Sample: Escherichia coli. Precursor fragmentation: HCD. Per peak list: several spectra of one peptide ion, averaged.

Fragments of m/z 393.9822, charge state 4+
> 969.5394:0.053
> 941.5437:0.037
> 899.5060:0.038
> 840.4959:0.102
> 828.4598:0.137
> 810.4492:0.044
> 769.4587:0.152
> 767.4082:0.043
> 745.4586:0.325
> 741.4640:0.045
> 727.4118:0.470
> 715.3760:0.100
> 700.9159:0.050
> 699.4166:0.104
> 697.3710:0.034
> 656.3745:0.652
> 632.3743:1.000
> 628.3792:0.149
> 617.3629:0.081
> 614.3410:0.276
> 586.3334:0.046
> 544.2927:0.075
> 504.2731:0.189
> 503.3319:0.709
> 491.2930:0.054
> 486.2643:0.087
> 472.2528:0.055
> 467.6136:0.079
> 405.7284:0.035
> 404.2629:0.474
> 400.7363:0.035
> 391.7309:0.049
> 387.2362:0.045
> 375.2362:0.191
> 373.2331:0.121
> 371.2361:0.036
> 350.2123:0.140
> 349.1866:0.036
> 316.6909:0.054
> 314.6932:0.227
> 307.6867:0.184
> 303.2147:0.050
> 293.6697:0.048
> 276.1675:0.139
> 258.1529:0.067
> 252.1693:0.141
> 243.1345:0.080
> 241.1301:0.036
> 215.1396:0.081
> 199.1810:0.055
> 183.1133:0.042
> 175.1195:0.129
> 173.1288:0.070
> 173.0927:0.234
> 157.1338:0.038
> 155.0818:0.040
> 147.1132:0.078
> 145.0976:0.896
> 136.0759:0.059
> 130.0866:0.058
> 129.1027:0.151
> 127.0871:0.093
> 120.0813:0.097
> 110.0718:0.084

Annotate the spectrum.
147.11 is y1 +K, 303.21 is y2 +R, 404.26 is y3 +T, 503.33 is y4 +V, 252.17 is y4²⁺, 632.37 is y5 +E, 316.69 is y5²⁺, 745.46 is y6 +L, 373.23 is y6²⁺, 700.92 is y12²⁺, 467.61 is y12³⁺, 491.29 is y13³⁺ +A, 173.09 is b2 +TA, 715.38 is b7, 828.46 is b8 +L, 941.54 is b9 +L, 129.10 is y1-H2O, 130.09 is y1-NH3, 387.24 is y3-NH3, 307.69 is y5-H2O²⁺, 155.08 is b2-H2O, 697.37 is b7-H2O, 349.19 is b7-H2O²⁺, 810.45 is b8-H2O, 405.73 is b8-H2O²⁺, 145.10 is a2, 215.14 is int LE-CO, 243.13 is int LE, 258.15 is int TR, 472.25 is int SLRD, 486.26 is int EVTR

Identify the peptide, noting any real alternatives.
TASLRDALLEVTRK
Conf.: 99%
Also possible: -

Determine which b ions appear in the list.
b2, b7, b8 and b9.